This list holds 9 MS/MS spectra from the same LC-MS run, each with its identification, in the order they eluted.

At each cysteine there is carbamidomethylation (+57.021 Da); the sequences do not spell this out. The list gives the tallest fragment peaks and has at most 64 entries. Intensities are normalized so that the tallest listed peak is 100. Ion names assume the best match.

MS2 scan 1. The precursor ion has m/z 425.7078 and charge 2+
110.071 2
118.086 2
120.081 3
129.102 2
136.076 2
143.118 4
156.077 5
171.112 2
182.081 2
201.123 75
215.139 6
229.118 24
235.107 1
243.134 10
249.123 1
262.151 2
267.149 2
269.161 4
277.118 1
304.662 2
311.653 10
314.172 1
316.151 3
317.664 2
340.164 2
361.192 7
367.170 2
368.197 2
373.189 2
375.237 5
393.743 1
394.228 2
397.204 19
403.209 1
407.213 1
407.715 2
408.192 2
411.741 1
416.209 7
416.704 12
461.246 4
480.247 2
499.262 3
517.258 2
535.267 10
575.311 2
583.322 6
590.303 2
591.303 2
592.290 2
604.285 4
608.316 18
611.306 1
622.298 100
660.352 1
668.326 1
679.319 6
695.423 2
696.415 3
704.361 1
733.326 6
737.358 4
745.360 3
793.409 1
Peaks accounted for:
262.151: y2+ +RS
375.237: y3+ +L
535.267: y4+ +C
622.298: y5+ +S
311.653: y5++
368.197: y6++ +I
229.118: b2+ +DI
316.151: b3+ +S
745.360: b6+ +CLR
373.189: b6++
517.258: y4-H2O+
604.285: y5-H2O+
201.123: a2+
416.704: precursor-H2O++
Interpretation: DISCLRS (near certain)

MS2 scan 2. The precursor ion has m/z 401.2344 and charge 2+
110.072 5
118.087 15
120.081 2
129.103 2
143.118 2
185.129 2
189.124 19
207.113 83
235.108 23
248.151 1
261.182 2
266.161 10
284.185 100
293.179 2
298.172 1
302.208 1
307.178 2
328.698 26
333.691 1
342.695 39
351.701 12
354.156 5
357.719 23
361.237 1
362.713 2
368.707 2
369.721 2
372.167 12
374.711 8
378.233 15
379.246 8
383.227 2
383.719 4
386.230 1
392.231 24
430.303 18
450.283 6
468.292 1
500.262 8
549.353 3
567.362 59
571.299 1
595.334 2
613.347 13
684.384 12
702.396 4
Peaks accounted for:
118.087: y1+ +V
189.124: y2+ +A
302.208: y3+ +I
430.303: y4+ +K
567.362: y5+ +H
284.185: y5++
357.719: y6++ +F
235.108: b2+ +SF
372.167: b3+ +H
500.262: b4+ +K
613.347: b5+ +I
307.178: b5++
684.384: b6+ +A
342.695: b6++
354.156: b3-H2O+
595.334: b5-H2O+
298.172: b5-H2O++
333.691: b6-H2O++
207.113: a2+
392.231: precursor-H2O++
185.129: internal IA
266.161: internal HK
379.246: internal HKI
450.283: internal HKIA
110.072: imm. H
120.081: imm. F
Interpretation: SFHKIAV (near certain)

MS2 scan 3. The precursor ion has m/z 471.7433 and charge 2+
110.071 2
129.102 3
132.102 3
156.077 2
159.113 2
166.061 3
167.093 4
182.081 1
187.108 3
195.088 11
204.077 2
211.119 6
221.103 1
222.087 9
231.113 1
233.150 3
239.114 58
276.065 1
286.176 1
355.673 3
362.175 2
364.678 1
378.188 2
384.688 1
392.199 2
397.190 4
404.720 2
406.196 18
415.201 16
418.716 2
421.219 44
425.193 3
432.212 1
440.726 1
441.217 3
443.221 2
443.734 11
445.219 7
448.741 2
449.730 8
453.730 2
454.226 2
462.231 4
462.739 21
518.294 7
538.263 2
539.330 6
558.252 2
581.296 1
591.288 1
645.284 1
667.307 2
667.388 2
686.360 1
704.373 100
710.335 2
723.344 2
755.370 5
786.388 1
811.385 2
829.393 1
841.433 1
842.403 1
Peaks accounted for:
132.102: y1+ +I
233.150: y2+ +T
518.294: y4+ +RE
704.373: y5+ +W
841.433: y6+ +H
421.219: y6++
239.114: b2+ +TH
425.193: b3+ +W
581.296: b4+ +R
710.335: b5+ +E
355.673: b5++
811.385: b6+ +T
406.196: b6++
686.360: y5-H2O+
221.103: b2-H2O+
211.119: a2+
462.739: precursor-H2O++
110.071: imm. H
Interpretation: THWRETI (near certain)

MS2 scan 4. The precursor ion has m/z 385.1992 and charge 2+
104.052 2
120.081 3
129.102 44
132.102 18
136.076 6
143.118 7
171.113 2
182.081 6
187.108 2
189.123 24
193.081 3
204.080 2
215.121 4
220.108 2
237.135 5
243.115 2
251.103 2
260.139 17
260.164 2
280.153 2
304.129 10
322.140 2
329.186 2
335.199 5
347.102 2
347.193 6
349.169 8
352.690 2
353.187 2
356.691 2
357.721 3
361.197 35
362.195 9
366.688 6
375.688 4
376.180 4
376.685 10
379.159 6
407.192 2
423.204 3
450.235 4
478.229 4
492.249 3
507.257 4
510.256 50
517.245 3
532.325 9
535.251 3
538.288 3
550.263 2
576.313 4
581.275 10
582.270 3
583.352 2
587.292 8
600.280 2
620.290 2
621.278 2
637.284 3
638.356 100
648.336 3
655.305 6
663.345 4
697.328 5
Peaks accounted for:
132.102: y1+ +I
189.123: y2+ +G
260.164: y3+ +A
347.193: y4+ +S
510.256: y5+ +Y
638.356: y6+ +K
423.204: b3+ +MKY
581.275: b5+ +SA
171.113: y2-H2O+
492.249: y5-H2O+
243.115: b2-NH3+
620.290: b6-H2O+
376.685: precursor-NH3++
251.103: internal YS
304.129: internal YSA-H2O
322.140: internal YSA
379.159: internal YSAG
450.235: internal KYSA
104.052: imm. M
136.076: imm. Y
Interpretation: MKYSAGI (near certain)

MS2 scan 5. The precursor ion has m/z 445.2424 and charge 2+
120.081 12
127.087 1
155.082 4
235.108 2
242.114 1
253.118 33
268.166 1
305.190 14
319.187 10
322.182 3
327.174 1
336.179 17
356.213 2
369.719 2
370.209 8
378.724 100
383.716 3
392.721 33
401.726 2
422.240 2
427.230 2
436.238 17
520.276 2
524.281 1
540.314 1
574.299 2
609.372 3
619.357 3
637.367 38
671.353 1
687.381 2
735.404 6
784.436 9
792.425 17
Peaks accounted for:
253.118: y2+ +FS
520.276: y5+ +GPI
735.404: y7+ +SK
792.425: y8+ +G
155.082: b2+ +PG
242.114: b3+ +S
370.209: b4+ +K
427.230: b5+ +G
524.281: b6+ +P
637.367: b7+ +I
319.187: b7++
784.436: b8+ +F
392.721: b8++
235.108: y2-H2O+
619.357: b7-H2O+
383.716: b8-H2O++
127.087: a2+
609.372: a7+
436.238: precursor-H2O++
268.166: internal GPI
120.081: imm. F
Interpretation: PGSKGPIFS (near certain)

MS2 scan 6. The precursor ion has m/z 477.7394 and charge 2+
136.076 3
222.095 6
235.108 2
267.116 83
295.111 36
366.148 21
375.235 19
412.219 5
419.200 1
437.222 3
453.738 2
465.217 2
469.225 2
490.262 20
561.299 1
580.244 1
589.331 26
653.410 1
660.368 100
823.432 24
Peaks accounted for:
375.235: y3+ +TRV
490.262: y4+ +D
589.331: y5+ +V
660.368: y6+ +A
823.432: y7+ +Y
412.219: y7++
295.111: b2+ +MY
366.148: b3+ +A
465.217: b4+ +V
580.244: b5+ +D
419.200: b7++ +TR
267.116: a2+
437.222: a4+
469.225: precursor-NH3++
235.108: internal YA
136.076: imm. Y
Interpretation: MYAVDTRV (near certain)

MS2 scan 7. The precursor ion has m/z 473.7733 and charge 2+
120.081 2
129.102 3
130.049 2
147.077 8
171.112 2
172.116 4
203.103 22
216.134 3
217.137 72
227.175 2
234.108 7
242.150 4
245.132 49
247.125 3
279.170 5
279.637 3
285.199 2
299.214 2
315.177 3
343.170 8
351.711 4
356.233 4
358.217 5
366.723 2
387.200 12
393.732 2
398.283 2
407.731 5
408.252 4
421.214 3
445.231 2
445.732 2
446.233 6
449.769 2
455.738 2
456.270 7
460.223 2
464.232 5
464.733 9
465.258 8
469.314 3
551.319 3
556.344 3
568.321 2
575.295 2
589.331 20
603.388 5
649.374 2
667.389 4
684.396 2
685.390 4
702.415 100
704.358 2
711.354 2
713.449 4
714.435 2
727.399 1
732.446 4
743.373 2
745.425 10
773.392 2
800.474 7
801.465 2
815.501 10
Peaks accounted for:
147.077: y1+ +Q
234.108: y2+ +S
589.331: y5+ +NKL
702.415: y6+ +L
351.711: y6++
815.501: y7+ +I
408.252: y7++
245.132: b2+ +MI
358.217: b3+ +L
800.474: b7+
130.049: y1-NH3+
685.390: y6-NH3+
217.137: a2+
465.258: precursor-NH3++
227.175: internal IL
469.314: internal ILNK
Interpretation: MILNKLSQ (near certain)

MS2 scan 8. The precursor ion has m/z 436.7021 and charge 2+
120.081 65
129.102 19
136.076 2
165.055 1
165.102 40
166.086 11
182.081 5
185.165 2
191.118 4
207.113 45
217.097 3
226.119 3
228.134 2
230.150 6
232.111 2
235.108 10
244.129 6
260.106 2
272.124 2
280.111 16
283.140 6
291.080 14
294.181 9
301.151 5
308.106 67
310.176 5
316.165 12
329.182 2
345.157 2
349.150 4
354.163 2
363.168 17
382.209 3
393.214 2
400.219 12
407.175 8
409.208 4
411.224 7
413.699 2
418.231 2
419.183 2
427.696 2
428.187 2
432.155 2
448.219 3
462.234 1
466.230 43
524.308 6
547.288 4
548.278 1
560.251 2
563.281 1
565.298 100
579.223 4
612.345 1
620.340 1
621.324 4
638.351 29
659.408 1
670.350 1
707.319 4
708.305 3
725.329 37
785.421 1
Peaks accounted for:
166.086: y1+ +F
294.181: y2+ +K
409.208: y3+ +D
466.230: y4+ +G
565.298: y5+ +V
725.329: y6+ +C
363.168: y6++
308.106: b2+ +FC
407.175: b3+ +V
579.223: b5+ +GD
707.319: b6+ +K
354.163: b6++
448.219: y4-H2O+
547.288: y5-H2O+
708.305: y6-NH3+
345.157: b6-H2O++
280.111: a2+
427.696: precursor-H2O++
428.187: precursor-NH3++
232.111: internal CV-CO
244.129: internal DK
260.106: internal CV
272.124: internal VGD
301.151: internal GDK
400.219: internal VGDK
432.155: internal CVGD
120.081: imm. F
Interpretation: FCVGDKF (near certain)
Further peaks fit a co-eluting peptide: SFNLTKY (2+), giving y1+ 182.081, b2+ 235.108, y2+ 310.176, b3+ 349.150, y3+ 411.224, b4+ 462.234, y4+ 524.308, b5+ 563.281, y5+ 638.351, y6+ 785.421

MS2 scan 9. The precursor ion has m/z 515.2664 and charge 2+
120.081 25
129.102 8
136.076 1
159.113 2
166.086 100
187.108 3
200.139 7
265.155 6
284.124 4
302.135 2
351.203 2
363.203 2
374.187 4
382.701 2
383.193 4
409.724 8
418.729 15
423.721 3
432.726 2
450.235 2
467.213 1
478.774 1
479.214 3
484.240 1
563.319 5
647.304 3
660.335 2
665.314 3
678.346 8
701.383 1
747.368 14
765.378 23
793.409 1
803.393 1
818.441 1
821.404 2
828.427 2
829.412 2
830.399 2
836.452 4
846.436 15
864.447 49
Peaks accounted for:
166.086: y1+ +F
265.155: y2+ +V
467.213: y4+ +DS
830.399: y7+ +YSL
200.139: b2+ +AK
363.203: b3+ +Y
450.235: b4+ +S
563.319: b5+ +L
678.346: b6+ +D
765.378: b7+ +S
383.193: b7++
864.447: b8+ +V
432.726: b8++
660.335: b6-H2O+
747.368: b7-H2O+
374.187: b7-H2O++
846.436: b8-H2O+
423.721: b8-H2O++
836.452: a8+
159.113: internal SV-CO
187.108: internal SV
284.124: internal DSV-H2O
302.135: internal DSV
479.214: internal YSLD
120.081: imm. F
136.076: imm. Y
Interpretation: AKYSLDSVF (near certain)

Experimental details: The sample: run type: standard. The method of fragmentation was HCD. These are synthetic peptides, not a digest.